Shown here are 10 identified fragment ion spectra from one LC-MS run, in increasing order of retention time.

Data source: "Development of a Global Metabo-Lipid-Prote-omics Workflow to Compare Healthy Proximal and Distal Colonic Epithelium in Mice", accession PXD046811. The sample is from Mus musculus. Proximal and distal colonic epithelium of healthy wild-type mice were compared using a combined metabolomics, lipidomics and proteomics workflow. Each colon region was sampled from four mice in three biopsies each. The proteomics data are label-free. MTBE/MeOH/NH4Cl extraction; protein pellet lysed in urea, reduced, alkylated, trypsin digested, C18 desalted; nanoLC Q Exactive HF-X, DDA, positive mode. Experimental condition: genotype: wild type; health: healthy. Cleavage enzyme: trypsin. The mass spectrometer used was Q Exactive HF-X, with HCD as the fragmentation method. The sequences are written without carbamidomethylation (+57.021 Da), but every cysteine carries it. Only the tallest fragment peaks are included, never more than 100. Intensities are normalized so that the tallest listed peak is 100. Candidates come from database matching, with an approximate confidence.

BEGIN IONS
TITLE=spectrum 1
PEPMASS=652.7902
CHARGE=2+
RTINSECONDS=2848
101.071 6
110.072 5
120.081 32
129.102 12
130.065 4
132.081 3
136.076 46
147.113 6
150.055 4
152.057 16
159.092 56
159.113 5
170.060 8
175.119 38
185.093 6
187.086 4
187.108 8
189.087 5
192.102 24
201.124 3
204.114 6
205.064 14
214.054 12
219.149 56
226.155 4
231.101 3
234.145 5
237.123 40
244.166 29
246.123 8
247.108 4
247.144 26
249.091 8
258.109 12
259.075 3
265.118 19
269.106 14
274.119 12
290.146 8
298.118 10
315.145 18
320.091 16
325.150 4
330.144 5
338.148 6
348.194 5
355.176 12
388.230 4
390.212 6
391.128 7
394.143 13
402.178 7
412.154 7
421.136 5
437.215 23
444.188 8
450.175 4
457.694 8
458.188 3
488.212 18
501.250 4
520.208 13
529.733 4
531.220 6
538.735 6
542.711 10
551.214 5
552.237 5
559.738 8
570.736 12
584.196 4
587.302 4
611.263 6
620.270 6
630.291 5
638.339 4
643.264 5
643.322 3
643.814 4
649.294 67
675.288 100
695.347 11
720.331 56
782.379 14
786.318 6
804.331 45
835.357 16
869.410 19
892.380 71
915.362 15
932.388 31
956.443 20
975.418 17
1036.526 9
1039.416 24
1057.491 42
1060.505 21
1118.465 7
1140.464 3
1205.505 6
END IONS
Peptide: VSWQEPQCDR
Match probability: 99%
Mods: only the fixed ones; Molecular formula: C54H81N17O19S; Theoretical neutral mass: 1303.5615 Da; Bond coverage: 8 of 9; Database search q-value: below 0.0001
Fragment matches: 101.071 -> Imm-Q; 159.092 -> Imm-W; 159.113 -> a2; 175.119 -> y1; 187.108 -> b2; 290.146 -> y2; 338.148 -> y5^2+; 355.176 -> b3-H2O; 402.178 -> internal SWQ; 444.188 -> internal WQE; 450.175 -> y3; 457.694 -> y7-H2O^2+; 458.188 -> y7-NH3^2+; 501.250 -> b4; 531.220 -> internal SWQE; 559.738 -> y8^2+; 630.291 -> b5; 675.288 -> y5; 786.318 -> y6-H2O; 804.331 -> y6; 915.362 -> y7-NH3; 932.388 -> y7; 1118.465 -> y8; 1205.505 -> y9
Another precursor seems to contribute: YTM[Oxidation]GDAPDFDR [z=2] - 265.118 -> b2; 412.154 -> b3; 437.215 -> y3; 649.294 -> y5; 720.331 -> y6; 835.357 -> y7; 892.380 -> y8; 1039.416 -> y9; 1140.464 -> y10

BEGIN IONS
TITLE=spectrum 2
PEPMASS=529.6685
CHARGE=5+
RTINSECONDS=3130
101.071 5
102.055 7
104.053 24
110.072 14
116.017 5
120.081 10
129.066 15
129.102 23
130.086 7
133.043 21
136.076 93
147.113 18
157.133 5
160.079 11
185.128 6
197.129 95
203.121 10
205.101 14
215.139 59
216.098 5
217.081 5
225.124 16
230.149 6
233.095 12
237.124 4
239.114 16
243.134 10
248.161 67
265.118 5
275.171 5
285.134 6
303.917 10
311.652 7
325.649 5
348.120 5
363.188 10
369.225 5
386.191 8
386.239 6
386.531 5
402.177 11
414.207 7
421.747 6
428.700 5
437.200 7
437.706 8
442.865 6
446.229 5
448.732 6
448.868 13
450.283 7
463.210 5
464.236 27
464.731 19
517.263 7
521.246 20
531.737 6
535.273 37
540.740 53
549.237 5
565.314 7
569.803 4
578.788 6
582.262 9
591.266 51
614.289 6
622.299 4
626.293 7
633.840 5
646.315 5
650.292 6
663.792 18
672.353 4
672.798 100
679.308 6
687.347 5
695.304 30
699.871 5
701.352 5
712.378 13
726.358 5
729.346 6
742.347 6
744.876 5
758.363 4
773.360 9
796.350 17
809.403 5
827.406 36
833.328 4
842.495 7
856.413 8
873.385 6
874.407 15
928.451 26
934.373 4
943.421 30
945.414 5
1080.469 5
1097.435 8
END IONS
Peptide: [Gln->pyro-Glu]-QIHMVHKPGLYNSPYSAQSHPAAK
Match probability: 90%
Mods: cyclisation to pyroglutamate on the N-terminus; Molecular formula: C119H178N34O33S; Theoretical neutral mass: 2643.3016 Da; Bond coverage: 7 of 23; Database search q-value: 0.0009
Fragment matches: 101.071 -> Imm-Q; 104.053 -> Imm-M; 110.072 -> Imm-H; 129.102 -> y1-H2O; 130.086 -> y1-NH3; 136.076 -> Imm-Y; 147.113 -> y1; 197.129 -> a2; 225.124 -> b2; 386.191 -> y11^3+; 386.239 -> y4; 448.732 -> y9^2+; 578.788 -> y11^2+; 622.299 -> y12^2+; 701.352 -> b12^2+; 729.346 -> b6; 744.876 -> b13^2+
Another precursor seems to contribute: EIYTHFTCATDTK [z=3] - 243.134 -> b2; 248.161 -> y2; 363.188 -> y3; 464.236 -> y4; 535.273 -> y5; 695.304 -> y6; 796.350 -> y7; 943.421 -> y8; 1080.469 -> y9

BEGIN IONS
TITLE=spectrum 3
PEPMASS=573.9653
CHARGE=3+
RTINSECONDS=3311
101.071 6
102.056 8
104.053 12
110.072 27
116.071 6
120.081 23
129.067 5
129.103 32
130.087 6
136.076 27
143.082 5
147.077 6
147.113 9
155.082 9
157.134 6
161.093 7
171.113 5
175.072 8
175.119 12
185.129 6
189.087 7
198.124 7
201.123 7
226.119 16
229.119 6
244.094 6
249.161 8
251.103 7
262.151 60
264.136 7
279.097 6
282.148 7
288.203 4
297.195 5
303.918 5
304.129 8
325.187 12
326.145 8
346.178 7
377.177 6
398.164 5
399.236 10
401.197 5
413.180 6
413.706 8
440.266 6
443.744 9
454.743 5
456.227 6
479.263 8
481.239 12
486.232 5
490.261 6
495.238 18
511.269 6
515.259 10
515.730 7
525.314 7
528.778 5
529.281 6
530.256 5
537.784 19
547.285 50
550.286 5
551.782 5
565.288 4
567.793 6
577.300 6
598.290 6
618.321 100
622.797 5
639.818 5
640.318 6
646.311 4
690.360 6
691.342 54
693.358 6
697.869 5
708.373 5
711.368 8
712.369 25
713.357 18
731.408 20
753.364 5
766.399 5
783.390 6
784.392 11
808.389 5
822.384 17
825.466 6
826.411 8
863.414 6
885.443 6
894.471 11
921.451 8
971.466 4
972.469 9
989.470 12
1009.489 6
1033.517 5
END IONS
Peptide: STHSGKIDYIAGLDSR
Match probability: 90%
Mods: none; Molecular formula: C73H118N22O26; Theoretical neutral mass: 1718.8588 Da; Bond coverage: 13 of 15; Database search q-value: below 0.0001
Fragment matches: 101.071 -> internal AG-CO; 110.072 -> Imm-H; 129.067 -> internal AG; 136.076 -> Imm-Y; 157.134 -> internal IA-CO; 161.093 -> a2; 171.113 -> internal GL; 175.119 -> y1; 185.129 -> internal IA; 189.087 -> b2; 201.123 -> internal ID-CO; 229.119 -> internal ID; 251.103 -> internal DY-CO; 262.151 -> y2; 279.097 -> internal DY; 326.145 -> b3; 377.177 -> y3; 413.180 -> b4; 413.706 -> b8^2+; 486.232 -> b9-H2O^2+; 490.261 -> y4; 495.238 -> b9^2+; 511.269 -> y14^3+; 529.281 -> y5-H2O; 530.256 -> y5-NH3; 547.285 -> y5; 551.782 -> b10^2+; 598.290 -> b6; 618.321 -> y6; 693.358 -> b7-H2O; 697.869 -> y13^2+; 711.368 -> b7; 731.408 -> y7; 766.399 -> y14^2+; 808.389 -> b8-H2O; 826.411 -> b8; 894.471 -> y8; 971.466 -> b9-H2O; 989.470 -> b9; 1009.489 -> y9

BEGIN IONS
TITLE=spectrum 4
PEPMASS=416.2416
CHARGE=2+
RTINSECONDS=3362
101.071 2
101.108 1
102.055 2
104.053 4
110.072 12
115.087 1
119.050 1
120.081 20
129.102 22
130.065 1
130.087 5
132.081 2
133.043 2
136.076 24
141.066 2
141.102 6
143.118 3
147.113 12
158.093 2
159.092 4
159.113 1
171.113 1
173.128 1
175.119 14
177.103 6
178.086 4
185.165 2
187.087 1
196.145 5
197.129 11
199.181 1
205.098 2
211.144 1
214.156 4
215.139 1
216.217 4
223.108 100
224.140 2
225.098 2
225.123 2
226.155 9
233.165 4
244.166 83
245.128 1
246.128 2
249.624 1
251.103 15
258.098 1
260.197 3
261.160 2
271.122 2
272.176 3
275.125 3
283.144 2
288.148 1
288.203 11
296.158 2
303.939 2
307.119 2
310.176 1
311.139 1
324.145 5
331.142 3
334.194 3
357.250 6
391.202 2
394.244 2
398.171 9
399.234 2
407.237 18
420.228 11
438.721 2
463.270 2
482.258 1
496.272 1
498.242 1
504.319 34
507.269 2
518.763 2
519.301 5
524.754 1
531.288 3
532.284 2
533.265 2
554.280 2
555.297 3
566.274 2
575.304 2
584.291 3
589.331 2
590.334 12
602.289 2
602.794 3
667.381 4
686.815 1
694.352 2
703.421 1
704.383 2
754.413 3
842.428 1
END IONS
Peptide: QLAVCLK
Match probability: 90%
Mods: only the fixed ones; Molecular formula: C36H66N10O10S; Theoretical neutral mass: 830.4684 Da; Bond coverage: 6 of 6; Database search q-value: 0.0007
Fragment matches: 101.071 -> a1; 101.108 -> Imm-K; 129.102 -> y1-H2O; 130.087 -> y1-NH3; 133.043 -> Imm-C(cam); 147.113 -> y1; 214.156 -> a2; 224.140 -> b2-H2O; 225.123 -> b2-NH3; 260.197 -> y2; 296.158 -> b3-NH3; 394.244 -> b4-H2O; 407.237 -> precursor-H2O^2+; 420.228 -> y3; 519.301 -> y4; 554.280 -> b5-H2O; 590.334 -> y5; 703.421 -> y6

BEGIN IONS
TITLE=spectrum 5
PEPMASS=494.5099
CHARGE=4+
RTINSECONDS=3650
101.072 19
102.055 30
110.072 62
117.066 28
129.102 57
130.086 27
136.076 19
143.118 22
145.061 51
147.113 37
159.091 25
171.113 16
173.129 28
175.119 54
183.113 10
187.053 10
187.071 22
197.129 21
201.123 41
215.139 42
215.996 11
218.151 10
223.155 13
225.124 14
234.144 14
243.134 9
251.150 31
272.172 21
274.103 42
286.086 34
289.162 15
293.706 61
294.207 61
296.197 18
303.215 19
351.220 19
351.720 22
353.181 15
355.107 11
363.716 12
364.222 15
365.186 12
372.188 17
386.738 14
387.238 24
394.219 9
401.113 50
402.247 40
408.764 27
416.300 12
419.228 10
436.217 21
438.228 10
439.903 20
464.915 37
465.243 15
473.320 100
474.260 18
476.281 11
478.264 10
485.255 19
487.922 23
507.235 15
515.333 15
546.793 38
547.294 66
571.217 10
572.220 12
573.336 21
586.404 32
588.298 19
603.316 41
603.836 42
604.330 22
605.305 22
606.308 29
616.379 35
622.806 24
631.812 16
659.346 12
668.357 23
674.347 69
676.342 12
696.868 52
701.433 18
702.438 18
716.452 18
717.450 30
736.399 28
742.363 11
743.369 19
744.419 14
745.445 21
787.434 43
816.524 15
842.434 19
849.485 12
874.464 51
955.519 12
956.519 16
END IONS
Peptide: LNGPQDHNHLLYSTIPR
Match probability: 90%
Mods: none; Molecular formula: C87H135N27O26; Theoretical neutral mass: 1974.0072 Da; Bond coverage: 6 of 16; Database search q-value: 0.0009
Fragment matches: 101.072 -> Imm-Q; 110.072 -> Imm-H; 136.076 -> Imm-Y; 175.119 -> y1; 272.172 -> y2; 365.186 -> b4-NH3; 507.235 -> b9^2+; 573.336 -> y5; 736.399 -> y6; 849.485 -> y7

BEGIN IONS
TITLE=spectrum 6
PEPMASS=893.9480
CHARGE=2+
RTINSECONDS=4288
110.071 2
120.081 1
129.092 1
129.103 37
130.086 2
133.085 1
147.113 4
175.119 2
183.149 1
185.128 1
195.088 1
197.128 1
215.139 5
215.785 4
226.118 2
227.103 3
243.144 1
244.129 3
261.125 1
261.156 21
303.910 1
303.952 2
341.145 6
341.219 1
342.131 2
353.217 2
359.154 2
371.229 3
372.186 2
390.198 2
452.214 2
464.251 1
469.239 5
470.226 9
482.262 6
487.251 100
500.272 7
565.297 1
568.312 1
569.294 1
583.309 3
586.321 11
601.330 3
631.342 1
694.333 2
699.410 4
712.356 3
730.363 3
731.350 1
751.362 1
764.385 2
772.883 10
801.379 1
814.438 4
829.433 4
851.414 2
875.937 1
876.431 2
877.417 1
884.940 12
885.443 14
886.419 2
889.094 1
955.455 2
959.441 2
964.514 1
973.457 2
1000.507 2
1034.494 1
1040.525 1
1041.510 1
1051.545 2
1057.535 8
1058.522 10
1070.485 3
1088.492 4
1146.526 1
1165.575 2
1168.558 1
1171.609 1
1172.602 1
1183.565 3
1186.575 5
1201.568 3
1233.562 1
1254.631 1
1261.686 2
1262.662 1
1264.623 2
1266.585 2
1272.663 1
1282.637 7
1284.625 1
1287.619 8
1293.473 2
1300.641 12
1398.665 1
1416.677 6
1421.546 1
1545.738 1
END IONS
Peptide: ELKETEGWDIVPENK
Match probability: 99%
Mods: none; Molecular formula: C79H123N19O28; Theoretical neutral mass: 1785.8785 Da; Bond coverage: 14 of 14; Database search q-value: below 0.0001
Fragment matches: 129.103 -> y1-H2O; 130.086 -> y1-NH3; 147.113 -> y1; 197.128 -> internal VP; 215.139 -> a2; 227.103 -> internal PE; 243.144 -> y2-H2O; 244.129 -> y2-NH3; 261.156 -> y2; 341.145 -> internal PEN; 353.217 -> b3-H2O; 371.229 -> b3; 372.186 -> y3-H2O; 390.198 -> y3; 469.239 -> y4-H2O; 470.226 -> y4-NH3; 482.262 -> b4-H2O; 487.251 -> y4; 500.272 -> b4; 568.312 -> y5-H2O; 569.294 -> y5-NH3; 583.309 -> b5-H2O; 586.321 -> y5; 601.330 -> b5; 699.410 -> y6; 712.356 -> b6-H2O; 730.363 -> b6; 772.883 -> y13^2+; 814.438 -> y7; 829.433 -> y14^2+; 884.940 -> precursor-H2O^2+; 885.443 -> precursor-NH3^2+; 955.455 -> b8-H2O; 973.457 -> b8; 1000.507 -> y8; 1057.535 -> y9; 1070.485 -> b9-H2O; 1088.492 -> b9; 1168.558 -> y10-H2O; 1183.565 -> b10-H2O; 1186.575 -> y10; 1201.568 -> b10; 1282.637 -> b11-H2O; 1287.619 -> y11; 1300.641 -> b11; 1398.665 -> y12-H2O; 1416.677 -> y12

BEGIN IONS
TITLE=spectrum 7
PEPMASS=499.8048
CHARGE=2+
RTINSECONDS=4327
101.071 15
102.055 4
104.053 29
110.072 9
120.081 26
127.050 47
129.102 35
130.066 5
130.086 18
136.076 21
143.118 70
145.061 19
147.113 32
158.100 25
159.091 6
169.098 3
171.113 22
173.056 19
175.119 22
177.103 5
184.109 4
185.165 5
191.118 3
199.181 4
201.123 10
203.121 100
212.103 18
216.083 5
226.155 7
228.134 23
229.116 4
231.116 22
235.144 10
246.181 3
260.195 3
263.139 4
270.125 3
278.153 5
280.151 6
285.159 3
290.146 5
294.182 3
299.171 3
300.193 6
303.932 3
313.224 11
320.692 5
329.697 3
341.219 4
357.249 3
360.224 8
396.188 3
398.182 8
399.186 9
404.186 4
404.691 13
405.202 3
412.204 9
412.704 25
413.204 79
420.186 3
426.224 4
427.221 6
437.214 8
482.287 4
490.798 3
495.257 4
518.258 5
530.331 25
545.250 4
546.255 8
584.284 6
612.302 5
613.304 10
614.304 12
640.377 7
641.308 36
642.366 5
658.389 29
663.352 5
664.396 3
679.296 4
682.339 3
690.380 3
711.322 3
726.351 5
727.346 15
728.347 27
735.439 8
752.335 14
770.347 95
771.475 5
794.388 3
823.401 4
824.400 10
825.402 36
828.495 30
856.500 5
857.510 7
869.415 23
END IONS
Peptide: GLGLGFPLPK
Match probability: 99%
Mods: none; Molecular formula: C49H79N11O11; Theoretical neutral mass: 997.5961 Da; Bond coverage: 5 of 9; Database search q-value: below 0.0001
Fragment matches: 120.081 -> Imm-F; 129.102 -> y1-H2O; 130.086 -> y1-NH3; 143.118 -> a2; 147.113 -> y1; 171.113 -> b2; 226.155 -> y2-H2O; 228.134 -> b3; 313.224 -> a4; 329.697 -> y6^2+; 341.219 -> b4; 357.249 -> y3; 490.798 -> precursor-H2O^2+; 642.366 -> b7; 658.389 -> y6; 771.475 -> y7; 828.495 -> y8
Another precursor seems to contribute: MVEGFFDR [z=2] - 175.119 -> y1; 231.116 -> b2; 290.146 -> y2; 437.214 -> y3; 584.284 -> y4; 641.308 -> y5; 770.347 -> y6; 869.415 -> y7

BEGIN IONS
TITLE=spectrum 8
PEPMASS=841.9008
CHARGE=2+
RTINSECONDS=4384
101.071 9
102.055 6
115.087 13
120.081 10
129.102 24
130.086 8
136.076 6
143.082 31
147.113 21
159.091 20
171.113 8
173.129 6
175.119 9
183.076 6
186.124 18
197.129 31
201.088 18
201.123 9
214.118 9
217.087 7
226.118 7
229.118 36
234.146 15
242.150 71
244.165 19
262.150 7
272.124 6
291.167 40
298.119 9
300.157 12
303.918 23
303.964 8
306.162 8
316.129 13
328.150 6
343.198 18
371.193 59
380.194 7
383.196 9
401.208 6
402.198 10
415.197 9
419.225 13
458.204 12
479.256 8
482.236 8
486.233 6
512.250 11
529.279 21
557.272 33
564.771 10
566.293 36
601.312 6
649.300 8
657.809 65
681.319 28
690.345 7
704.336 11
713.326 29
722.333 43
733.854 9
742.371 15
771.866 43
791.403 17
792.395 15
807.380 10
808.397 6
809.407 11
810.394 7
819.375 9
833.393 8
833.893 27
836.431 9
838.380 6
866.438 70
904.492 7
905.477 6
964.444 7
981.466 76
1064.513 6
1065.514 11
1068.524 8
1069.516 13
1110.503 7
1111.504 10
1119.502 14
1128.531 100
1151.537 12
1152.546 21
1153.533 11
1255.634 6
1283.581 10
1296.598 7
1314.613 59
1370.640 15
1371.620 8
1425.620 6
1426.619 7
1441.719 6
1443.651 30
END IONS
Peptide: EAISMSCITNGSGISR
Match probability: 90%
Mods: only the fixed ones; Molecular formula: C66H115N21O26S2; Theoretical neutral mass: 1681.7764 Da; Bond coverage: 9 of 15; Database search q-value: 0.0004
Fragment matches: 102.055 -> a1; 175.119 -> y1; 183.076 -> b2-H2O; 201.088 -> b2; 262.150 -> y2; 383.196 -> b4-H2O; 401.208 -> b4; 690.345 -> y7; 791.403 -> y8; 833.393 -> precursor-NH3^2+; 904.492 -> y9; 1064.513 -> y10; 1151.537 -> y11

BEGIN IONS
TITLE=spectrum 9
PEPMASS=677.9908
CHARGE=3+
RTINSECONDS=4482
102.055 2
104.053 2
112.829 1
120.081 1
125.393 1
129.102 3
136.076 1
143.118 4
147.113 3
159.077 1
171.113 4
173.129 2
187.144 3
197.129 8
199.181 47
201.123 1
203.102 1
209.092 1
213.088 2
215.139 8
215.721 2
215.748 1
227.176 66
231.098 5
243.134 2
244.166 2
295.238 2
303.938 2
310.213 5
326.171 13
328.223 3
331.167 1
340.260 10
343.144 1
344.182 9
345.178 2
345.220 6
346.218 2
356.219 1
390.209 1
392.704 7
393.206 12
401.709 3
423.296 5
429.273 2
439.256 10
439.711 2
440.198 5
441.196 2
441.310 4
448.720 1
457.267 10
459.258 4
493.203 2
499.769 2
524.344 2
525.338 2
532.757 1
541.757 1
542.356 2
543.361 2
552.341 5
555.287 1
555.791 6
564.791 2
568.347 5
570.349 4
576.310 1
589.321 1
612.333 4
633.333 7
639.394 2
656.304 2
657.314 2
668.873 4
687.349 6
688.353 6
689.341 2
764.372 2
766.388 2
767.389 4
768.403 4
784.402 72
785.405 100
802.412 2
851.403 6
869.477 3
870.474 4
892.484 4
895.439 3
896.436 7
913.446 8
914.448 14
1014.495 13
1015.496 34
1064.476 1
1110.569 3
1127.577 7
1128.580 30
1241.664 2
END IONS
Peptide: DAPAFHNLDTVSMGSVSQR
Match probability: 90%
Mods: none; Molecular formula: C85H134N26O30S; Theoretical neutral mass: 2030.9480 Da; Bond coverage: 5 of 18; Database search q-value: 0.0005
Fragment matches: 104.053 -> Imm-M; 120.081 -> Imm-F; 159.077 -> a2; 390.209 -> y3; 576.310 -> y5; 633.333 -> y6; 764.372 -> y7; 851.403 -> y8; 914.448 -> y17-H2O^2+; 1064.476 -> b10-H2O

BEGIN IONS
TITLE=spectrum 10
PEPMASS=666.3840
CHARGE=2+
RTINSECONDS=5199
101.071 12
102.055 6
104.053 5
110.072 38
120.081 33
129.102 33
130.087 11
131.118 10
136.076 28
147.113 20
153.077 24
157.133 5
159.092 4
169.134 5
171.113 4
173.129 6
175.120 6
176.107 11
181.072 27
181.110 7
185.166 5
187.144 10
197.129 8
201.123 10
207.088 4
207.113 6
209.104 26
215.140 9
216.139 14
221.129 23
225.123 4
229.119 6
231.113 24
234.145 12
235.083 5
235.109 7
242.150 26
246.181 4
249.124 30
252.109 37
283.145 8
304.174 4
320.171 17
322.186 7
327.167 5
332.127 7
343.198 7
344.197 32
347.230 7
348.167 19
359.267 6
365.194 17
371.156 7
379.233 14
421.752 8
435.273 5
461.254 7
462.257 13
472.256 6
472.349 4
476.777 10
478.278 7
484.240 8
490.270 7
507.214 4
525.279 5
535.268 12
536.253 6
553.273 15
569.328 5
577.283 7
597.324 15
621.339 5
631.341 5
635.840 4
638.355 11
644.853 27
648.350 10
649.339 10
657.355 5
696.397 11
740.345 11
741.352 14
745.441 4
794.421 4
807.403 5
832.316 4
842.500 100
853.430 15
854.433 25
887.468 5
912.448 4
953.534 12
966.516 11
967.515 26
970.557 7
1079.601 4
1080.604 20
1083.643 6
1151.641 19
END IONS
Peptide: FTLQPSGELLVK
Match probability: 99%
Mods: none; Molecular formula: C62H102N14O18; Theoretical neutral mass: 1330.7497 Da; Bond coverage: 8 of 11; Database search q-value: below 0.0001
Fragment matches: 101.071 -> Imm-Q; 102.055 -> Imm-E; 120.081 -> Imm-F; 129.102 -> y1-H2O; 130.087 -> y1-NH3; 147.113 -> y1; 221.129 -> a2; 231.113 -> b2-H2O; 246.181 -> y2; 249.124 -> b2; 343.198 -> internal TLQ; 344.197 -> b3-H2O; 359.267 -> y3; 371.156 -> internal PSGE; 421.752 -> y8^2+; 472.256 -> b4-H2O; 472.349 -> y4; 476.777 -> y9-H2O^2+; 484.240 -> internal PSGEL; 490.270 -> b4; 597.324 -> internal PSGELL; 745.441 -> y7; 842.500 -> y8; 953.534 -> y9-NH3; 970.557 -> y9; 1083.643 -> y10
Another precursor seems to contribute: YFDSFGDLSSASAIM[Oxidation]GNAK [z=3] - 536.253 -> y5; 649.339 -> y6; 807.403 -> y8; 832.316 -> b7